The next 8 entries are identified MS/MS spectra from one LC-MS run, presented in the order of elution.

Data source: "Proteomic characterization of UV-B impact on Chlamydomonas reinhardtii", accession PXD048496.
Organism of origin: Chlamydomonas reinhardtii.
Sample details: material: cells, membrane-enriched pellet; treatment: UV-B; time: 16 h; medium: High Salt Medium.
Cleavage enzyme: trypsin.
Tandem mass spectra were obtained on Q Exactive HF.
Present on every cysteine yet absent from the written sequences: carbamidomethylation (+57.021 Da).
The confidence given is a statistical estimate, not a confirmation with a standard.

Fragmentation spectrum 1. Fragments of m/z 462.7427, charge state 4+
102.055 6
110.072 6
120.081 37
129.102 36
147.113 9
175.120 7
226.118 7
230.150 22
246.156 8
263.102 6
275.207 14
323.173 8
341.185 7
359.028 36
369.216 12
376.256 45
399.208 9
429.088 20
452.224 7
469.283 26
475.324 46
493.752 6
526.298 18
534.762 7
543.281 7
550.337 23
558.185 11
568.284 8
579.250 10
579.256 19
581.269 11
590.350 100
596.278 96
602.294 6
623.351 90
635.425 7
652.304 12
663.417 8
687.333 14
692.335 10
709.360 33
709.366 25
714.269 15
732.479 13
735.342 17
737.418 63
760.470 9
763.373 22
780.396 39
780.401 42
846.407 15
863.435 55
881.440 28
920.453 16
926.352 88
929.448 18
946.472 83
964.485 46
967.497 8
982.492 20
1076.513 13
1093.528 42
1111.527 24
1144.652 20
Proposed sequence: KGDASHLATTEFDVTKK
Estimated probability: 99%
Alternatives: none close
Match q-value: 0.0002
Order not fixed by the main ion series: K1-H6
Peaks accounted for:
102.055	imm. E
110.072	imm. H
120.081	imm. F
129.102	y1-H2O
147.113	y1
230.150	internal TK
263.102	internal FD
275.207	y2
323.173	y8(3+)
369.216	y6(2+)
376.256	y3
475.324	y4
568.284	a6
579.250	b6-NH3
590.350	y5
596.278	b6
692.335	b7-NH3
709.360	b7
737.418	y6
763.373	b8-NH3
780.401	b8
863.435	b9-H2O
881.440	b9
964.485	b10-H2O
967.497	y8
982.492	b10
1093.528	b11-H2O
1111.527	b11
Apparently also in the isolation window: PPQVKPLPGPPQK (3+), giving y5 526.298, b5 550.337, y6 623.351, b7 760.470

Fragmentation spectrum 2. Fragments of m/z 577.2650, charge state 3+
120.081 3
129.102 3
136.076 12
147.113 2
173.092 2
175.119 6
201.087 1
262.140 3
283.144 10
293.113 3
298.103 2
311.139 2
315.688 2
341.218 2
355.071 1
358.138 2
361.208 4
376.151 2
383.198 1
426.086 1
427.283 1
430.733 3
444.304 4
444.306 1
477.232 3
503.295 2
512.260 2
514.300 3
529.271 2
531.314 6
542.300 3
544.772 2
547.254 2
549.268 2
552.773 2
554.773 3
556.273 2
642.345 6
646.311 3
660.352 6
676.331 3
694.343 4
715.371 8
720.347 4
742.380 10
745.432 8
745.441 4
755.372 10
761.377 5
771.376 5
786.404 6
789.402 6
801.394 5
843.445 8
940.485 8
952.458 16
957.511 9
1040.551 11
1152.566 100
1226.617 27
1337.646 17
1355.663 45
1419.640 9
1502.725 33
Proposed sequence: YFEGEM[Oxidation]PDEATIRR
Estimated probability: 99%
Alternatives: none close
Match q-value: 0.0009
Order not fixed by the main ion series: Y1-F2, E3-E5, E9-T11, I12-R13
Peaks accounted for:
120.081	imm. F
136.076	imm. Y
175.119	y1
283.144	a2
311.139	b2
430.733	y7(2+)
444.304	y3
552.773	y9(2+)
745.432	y6
940.485	y8-NH3
957.511	y8
1040.551	y9-CH4SO
1226.617	y11-CH4SO
1355.663	y12-CH4SO
1502.725	y13-CH4SO

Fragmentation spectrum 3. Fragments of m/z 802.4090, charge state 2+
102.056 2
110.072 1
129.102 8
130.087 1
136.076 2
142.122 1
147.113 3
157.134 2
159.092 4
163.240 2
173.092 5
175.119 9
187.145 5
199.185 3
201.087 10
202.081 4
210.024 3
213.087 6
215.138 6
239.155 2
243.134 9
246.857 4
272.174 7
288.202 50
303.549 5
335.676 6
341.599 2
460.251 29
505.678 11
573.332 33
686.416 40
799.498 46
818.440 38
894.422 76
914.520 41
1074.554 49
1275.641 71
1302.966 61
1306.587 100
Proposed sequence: ITNSNCDLLIGDIR
Estimated probability: 99%
Alternatives: none close
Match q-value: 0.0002
Order not fixed by the main ion series: I1-T2, S4-N5, G11-D12
Peaks accounted for:
175.119	y1
187.145	a2
202.081	internal NS
215.138	b2
288.202	y2
460.251	y4
573.332	y5
686.416	y6
799.498	y7
914.520	y8
1074.554	y9
1275.641	y11

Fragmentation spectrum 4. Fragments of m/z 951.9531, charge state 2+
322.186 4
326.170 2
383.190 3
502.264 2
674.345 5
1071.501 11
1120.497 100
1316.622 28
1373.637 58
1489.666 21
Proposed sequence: FGPLDGPVPNEQNTDFR
Estimated probability: 90%
Alternatives: none close
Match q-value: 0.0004
Order not fixed by the main ion series: F1-D5, P7-V8, P9-D15, F16-R17
Peaks accounted for:
322.186	y2
326.170	internal PLD
383.190	internal GPLD
1120.497	y9
1316.622	y11
1373.637	y12

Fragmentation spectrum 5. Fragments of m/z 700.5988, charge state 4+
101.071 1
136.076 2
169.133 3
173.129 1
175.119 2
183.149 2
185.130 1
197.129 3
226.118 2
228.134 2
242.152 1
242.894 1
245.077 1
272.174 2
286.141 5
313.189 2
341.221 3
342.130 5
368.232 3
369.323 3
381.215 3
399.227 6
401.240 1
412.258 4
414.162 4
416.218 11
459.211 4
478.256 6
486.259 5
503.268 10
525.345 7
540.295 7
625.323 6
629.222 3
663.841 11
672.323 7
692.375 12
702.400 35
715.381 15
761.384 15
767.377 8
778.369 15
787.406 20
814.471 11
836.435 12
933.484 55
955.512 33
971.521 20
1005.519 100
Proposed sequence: VLQAIQYVQSNPDEVCPAGWKPGDK
Estimated probability: 90%
Alternatives: none close
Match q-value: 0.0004
Order not fixed by the main ion series: V1-Q3, Q6-N11, P12-D13, E14-C16, P17-A18, G19-K21, P22-K25
Peaks accounted for:
101.071	imm. Q
136.076	imm. Y
226.118	internal PAG
313.189	internal LQA
341.221	b3
342.130	internal PDE
412.258	b4
414.162	internal SNPD
416.218	y4
478.256	y9(2+)
525.345	b5
540.295	internal PAGWK
672.323	y12(2+)
778.369	y14(2+)
787.406	y7
955.512	y9

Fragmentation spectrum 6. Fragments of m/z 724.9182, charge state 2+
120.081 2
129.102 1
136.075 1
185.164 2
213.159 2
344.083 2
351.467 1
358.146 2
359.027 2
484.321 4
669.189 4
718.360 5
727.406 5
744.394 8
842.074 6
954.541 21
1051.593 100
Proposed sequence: LVGQPPLMEPVLR
Estimated probability: 90%
Alternatives: none close
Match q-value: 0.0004
Order not fixed by the main ion series: L1-V2, G3-Q4, P6-E9, P10-R13
Peaks accounted for:
185.164	a2
213.159	b2
484.321	y4
954.541	y8
1051.593	y9

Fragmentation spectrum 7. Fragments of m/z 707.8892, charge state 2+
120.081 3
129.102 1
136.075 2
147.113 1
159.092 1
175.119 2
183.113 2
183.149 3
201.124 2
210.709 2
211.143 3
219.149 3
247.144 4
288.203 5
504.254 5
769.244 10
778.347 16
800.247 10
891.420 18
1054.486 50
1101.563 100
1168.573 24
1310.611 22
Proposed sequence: VTIPLIQSDSWR
Estimated probability: 90%
Alternatives: none close
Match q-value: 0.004
Order not fixed by the main ion series: V1-T2, P4-L5, Q7-W11
Peaks accounted for:
159.092	imm. W
175.119	y1
183.113	b2-H2O
183.149	internal IP-CO
201.124	b2
211.143	internal IP
778.347	y6
891.420	y7
1101.563	y9

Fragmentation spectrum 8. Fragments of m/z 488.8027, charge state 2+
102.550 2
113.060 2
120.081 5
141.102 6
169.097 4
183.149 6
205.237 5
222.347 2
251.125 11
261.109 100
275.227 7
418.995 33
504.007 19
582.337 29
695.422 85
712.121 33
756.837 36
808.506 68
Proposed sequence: APLLFFLR
Estimated probability: 90%
Alternatives: none close
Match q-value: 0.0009
Order not fixed by the main ion series: A1-P2, F5-R8
Peaks accounted for:
120.081	imm. F
141.102	a2
169.097	b2
582.337	y4
695.422	y5
808.506	y6